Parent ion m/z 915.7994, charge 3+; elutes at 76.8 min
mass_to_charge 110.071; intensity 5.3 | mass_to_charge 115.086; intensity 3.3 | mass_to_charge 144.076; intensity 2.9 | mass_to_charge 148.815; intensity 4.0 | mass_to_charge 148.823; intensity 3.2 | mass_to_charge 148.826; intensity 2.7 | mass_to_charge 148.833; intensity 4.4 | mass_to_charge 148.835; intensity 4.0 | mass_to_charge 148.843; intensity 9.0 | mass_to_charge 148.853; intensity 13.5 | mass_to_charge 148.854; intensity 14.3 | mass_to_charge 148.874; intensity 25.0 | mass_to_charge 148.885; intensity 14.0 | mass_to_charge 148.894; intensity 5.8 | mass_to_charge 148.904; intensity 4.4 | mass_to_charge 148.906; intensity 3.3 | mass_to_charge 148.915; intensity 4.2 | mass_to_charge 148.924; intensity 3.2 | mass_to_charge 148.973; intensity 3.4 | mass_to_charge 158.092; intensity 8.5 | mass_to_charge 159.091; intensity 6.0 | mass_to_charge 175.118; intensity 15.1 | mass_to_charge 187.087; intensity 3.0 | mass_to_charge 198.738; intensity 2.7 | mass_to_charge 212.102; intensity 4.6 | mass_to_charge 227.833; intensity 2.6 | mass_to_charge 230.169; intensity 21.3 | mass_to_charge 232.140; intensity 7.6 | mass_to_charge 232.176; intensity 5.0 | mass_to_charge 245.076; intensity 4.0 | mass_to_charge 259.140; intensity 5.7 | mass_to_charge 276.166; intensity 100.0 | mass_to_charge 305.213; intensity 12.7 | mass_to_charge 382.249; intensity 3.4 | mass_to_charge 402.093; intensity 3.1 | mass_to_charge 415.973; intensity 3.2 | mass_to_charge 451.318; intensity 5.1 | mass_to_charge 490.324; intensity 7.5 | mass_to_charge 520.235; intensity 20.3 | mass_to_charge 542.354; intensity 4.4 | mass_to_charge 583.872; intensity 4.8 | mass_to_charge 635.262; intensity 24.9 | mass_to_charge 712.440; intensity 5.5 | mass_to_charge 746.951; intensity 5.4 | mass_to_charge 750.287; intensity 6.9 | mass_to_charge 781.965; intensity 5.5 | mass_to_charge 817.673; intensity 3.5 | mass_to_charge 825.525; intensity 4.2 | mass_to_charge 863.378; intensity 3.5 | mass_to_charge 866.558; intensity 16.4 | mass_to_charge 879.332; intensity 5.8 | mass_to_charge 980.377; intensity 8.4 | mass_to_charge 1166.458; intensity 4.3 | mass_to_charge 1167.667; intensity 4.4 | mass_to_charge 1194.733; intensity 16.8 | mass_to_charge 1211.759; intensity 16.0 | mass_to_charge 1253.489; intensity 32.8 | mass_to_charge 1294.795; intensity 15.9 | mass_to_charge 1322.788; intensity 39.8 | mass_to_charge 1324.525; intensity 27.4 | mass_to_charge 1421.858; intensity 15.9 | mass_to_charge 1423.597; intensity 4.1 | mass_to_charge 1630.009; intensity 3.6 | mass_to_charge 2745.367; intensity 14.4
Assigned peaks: 175.12: y1; 276.17: y2; 520.24: y4; 635.26: y5; 750.29: y6; 879.33: y7; 980.38: y8; 1166.46: y9; 1253.49: y10; 1324.53: y11; 1423.60: y12; 866.56: b2; 490.32: b3 2+; 1194.73: b5; 1322.79: b6; 1421.86: b7; 746.95: b8 2+; 158.09: y1-NH3; 259.14: y2-NH3; 1294.80: a6; 2745.37: precursor; 245.08: ED internal; 159.09: imm(W); 305.21: tag ion
Top candidate: [+304.2071]-K[+304.2071]EISQQVASWTEDDEDTR - 0.99
Modifications: a TMTpro tag on the N-terminus and a TMTpro tag on K1
Chemical formula: C104[13C]14H187N27[15N]4O43
Error: +0.5 ppm
Explained intensity: 63%
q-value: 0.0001
Protein match: Peroxisomal N(1)-acetyl-spermine/spermidine oxidase (Paox, Q8C0L6)
Protein positions: 153-170
Observed mass: 2744.376 Da
Order taken from the database: K1-E2, S4-Q5, E15-D16

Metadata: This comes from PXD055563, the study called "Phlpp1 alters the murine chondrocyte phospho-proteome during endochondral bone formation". The material is from Mus musculus. Experimental condition: material: chondrocytes; extract: total protein (unenriched); fraction: 11. Protein cleavage by trypsin. The mass spectrometer was Orbitrap Fusion Lumos.